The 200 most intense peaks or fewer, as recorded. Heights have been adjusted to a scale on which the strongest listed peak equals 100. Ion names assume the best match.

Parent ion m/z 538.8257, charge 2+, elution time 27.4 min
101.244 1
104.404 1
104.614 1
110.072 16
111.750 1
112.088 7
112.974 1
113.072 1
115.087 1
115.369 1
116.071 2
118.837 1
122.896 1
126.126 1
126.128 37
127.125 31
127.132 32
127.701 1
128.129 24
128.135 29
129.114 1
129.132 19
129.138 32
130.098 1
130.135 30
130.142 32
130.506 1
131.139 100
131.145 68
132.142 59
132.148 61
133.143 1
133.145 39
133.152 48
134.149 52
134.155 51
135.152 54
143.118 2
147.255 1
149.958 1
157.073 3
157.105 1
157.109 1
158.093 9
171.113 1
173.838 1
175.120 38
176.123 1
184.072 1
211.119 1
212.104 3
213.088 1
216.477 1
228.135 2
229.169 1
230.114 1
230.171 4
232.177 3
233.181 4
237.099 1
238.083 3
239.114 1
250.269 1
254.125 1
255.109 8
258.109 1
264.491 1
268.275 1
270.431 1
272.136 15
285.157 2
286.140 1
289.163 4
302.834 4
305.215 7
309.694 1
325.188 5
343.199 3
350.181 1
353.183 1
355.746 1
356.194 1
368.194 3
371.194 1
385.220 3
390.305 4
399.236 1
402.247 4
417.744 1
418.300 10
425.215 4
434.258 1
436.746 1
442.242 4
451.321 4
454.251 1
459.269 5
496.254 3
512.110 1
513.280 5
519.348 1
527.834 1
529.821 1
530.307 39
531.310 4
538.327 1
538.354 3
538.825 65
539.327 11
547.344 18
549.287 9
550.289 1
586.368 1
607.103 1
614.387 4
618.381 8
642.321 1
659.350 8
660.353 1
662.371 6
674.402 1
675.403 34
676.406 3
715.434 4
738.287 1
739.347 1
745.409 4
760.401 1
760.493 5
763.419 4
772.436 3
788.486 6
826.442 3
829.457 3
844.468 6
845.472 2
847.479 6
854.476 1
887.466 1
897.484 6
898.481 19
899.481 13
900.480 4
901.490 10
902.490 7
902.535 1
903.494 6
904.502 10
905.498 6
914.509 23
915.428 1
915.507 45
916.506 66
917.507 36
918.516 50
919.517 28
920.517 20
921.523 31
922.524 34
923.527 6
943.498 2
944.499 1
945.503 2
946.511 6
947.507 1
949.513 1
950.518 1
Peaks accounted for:
175.120: y1
289.163: y2
402.247: y3
459.269: y4
530.307: y5
659.350: y6
418.300: b1
547.344: b2
618.381: b3
675.403: b4
788.486: b5
902.535: b6
157.109: y1-H2O
158.093: y1-NH3
272.136: y2-NH3
385.220: y3-NH3
442.242: y4-NH3
513.280: y5-NH3
642.321: y6-NH3
390.305: a1
519.348: a2
760.493: a5
529.821: p-H2O++
538.825: p++
258.109: int(EAG)
285.157: int(GLN)
356.194: int(AGLN)
371.194: int(EAGL)
112.088: R-NH3 immonium
129.114: R immonium
305.215: cleaved tag
126.126: tag reporter
126.128: tag reporter
127.125: tag reporter
127.132: tag reporter
128.129: tag reporter
128.135: tag reporter
129.132: tag reporter
129.138: tag reporter
130.135: tag reporter
130.142: tag reporter
131.139: tag reporter
131.145: tag reporter
132.142: tag reporter
132.148: tag reporter
133.143: tag reporter
133.145: tag reporter
133.152: tag reporter
134.149: tag reporter
134.155: tag reporter
135.152: tag reporter
176.123: y1 M+1
531.310: y5 M+1
539.327: p++ M+1
660.353: y6 M+1
676.406: b4 M+1
Best match: (+304.21)-LEAGLNR
ID confidence: 99%
Modified residues: a TMTpro tag on the N-terminus
Elemental formula: C40[13C]7H82N12[15N]2O14
Precursor error: +5.4 ppm
Matched intensity: 65%
Bond coverage: 6 of 6
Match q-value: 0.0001
Measured neutral mass: 1075.637 Da
Looks chimeric with: (+304.21)-EDITHTYK(+304.21) [z=3] - y1 451.321, b2 549.287, y2 614.387, b3 662.371, y3 715.434, b4 763.419, b5 900.480

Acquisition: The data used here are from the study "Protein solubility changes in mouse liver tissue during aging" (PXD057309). The sample originates from Mus musculus. Liver fractions run on short gels, in-gel trypsin digestion, TMT 18-plex labelling, pooled, basic pH reverse-phase offline fractionation, nano C18 acidic LC-MS/MS (90 min) in data-dependent HCD mode. The proteins underwent trypsin digestion. Fragment spectra were generated by HCD and measured on Orbitrap Exploris 480.